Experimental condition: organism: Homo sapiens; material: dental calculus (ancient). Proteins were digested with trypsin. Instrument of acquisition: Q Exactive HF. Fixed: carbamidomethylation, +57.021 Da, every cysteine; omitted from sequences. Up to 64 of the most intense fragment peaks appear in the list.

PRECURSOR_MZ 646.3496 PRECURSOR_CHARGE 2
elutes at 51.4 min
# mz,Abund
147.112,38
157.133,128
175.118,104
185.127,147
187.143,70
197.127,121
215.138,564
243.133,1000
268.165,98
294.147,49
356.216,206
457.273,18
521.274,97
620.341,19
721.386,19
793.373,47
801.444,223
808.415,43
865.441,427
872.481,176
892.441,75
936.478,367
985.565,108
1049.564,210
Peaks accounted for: y1 (147.112); int LA-CO (157.133); int LA (185.127); a2 (215.138); b2 (243.133); y2 (294.147); b3 (356.216); y4-CH4SO (457.273); y4 (521.274); y5 (620.341); y6 (721.386); y8-CH4SO (801.444); y7 (808.415); y8 (865.441); y9-CH4SO (872.481); y9 (936.478); y10-CH4SO (985.565); y10 (1049.564)
Call: LELAGSTVNLM(ox)K - 0.99
Elemental formula: C55H98N14O19S | Calculated mass: 1290.6853 Da | Error: -0.5 ppm | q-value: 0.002 | Order not shown by the fragments: L1-E2, N9-L10